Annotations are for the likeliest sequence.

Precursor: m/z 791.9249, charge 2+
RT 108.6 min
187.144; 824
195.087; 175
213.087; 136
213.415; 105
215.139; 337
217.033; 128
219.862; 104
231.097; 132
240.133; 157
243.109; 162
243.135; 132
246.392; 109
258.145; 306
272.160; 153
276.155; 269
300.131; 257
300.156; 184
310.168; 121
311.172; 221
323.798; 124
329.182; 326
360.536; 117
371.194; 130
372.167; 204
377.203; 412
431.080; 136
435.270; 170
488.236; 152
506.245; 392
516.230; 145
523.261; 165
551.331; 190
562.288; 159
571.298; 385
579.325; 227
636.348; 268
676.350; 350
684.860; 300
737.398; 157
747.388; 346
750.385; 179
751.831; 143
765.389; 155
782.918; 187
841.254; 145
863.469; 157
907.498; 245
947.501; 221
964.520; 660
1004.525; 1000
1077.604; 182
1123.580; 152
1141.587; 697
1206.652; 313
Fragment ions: y10 = 1004.525; a2 = 187.144; y11 = 1141.587; b11 = 964.520; y3 = 377.203; y4 = 506.245; y11^2 = 571.298; y6 = 676.350; y7 = 747.388; b2 = 215.139; b4 = 329.182; b13 = 1206.652; y2-H2O = 258.145; y14^2 = 684.860; y2 = 276.155; b7 = 636.348; b10 = 907.498; b6 = 579.325; b4-H2O = 311.172; y9 = 947.501; a6 = 551.331; prec-H2O^2 = 782.918; internal GIE = 300.156; b12 = 1077.604; internal HG = 195.087; y11-H2O^2 = 562.288; b8 = 737.398; b3 = 272.160; y4-H2O = 488.236; y11-H2O = 1123.580; internal ET-H2O = 213.087; internal IE = 243.135; internal ET = 231.097; internal AGIE = 371.194
Likeliest peptide: TIGGIHGTVAGIETEK (prob. 99%)
PTMs: none
Molecular formula: C68H115N19O24
Calculated monoisotopic mass: 1581.8362 Da
Mass error: -0.6 ppm
Intensity explained: 78%
Backbone bonds with an ion: 13 of 15
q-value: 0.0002
Protein match: Sec translocon accessory complex subunit YajC (CT0065, Q8KGA3)
Position in protein: 66-81
Taxon: Chlorobaculum tepidum
Observed mass: 1581.835 Da
Cleavage: one end was not made by the enzyme
Order not fixed by the main ion series: T1-I2, E15-K16

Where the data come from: Origin (species): Chlorobaculum tepidum TLS. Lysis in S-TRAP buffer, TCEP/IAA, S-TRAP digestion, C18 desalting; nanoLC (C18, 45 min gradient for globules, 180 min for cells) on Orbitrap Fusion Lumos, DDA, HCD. The sample: material: whole cell lysate; time: 40 hours post incubation. The proteins underwent trypsin digestion. The experiment used HCD for fragmentation.